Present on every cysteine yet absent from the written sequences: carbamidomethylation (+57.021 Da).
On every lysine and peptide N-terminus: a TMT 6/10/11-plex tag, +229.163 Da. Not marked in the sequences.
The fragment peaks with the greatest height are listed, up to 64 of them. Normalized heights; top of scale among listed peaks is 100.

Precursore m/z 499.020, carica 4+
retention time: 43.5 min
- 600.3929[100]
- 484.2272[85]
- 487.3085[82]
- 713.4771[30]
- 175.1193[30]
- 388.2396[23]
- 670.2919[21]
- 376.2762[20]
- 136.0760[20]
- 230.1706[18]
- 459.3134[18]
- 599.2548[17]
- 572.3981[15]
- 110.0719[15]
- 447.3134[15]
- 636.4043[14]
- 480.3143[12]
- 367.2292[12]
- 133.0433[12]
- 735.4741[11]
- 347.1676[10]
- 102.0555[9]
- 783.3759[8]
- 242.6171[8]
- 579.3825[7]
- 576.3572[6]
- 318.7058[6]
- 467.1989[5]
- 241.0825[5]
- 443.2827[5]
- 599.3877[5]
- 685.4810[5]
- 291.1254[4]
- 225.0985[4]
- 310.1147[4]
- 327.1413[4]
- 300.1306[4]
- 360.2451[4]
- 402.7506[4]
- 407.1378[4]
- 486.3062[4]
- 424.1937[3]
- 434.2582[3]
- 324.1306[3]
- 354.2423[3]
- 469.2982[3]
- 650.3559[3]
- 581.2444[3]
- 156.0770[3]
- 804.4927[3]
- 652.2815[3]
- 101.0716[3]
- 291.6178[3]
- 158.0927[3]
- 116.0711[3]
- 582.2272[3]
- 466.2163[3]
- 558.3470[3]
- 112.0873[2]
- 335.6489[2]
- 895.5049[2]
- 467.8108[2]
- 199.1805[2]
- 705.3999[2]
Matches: {"HLVGVCYTEEEAK": "99%"}
Molecular formula: C82[13C]8H143N19[15N]2O27S; Share of listed intensity explained: 25%; Bonds covered: 10 of 12; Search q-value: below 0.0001; Protein match: Cytochrome c1, heme protein, mitochondrial (Cyc1, Q9D0M3); Location: 134-146; Neutral mass: 1992.051 Da; Order taken from the database: Y7-E9
Fragment annotation: 102.0555: imm(E) | 110.0719: imm(H) | 133.0433: imm(C(cam)) | 136.0760: imm(Y) | 230.1706: tag ion | 318.7058: b4++ | 367.2292: b1 | 376.2762: y1 | 447.3134: y2 | 480.3143: b2 | 558.3470: y3-H2O | 576.3572: y3 | 579.3825: b3 | 636.4043: b4 | 705.3999: y4 | 735.4741: b5 | 895.5049: b6

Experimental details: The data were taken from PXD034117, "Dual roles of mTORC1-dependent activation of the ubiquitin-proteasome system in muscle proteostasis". The sample derives from Mus musculus. Conditions of this sample: material: skeletal muscle. Enzyme used for proteolysis: trypsin. MS instrument: Q Exactive HF.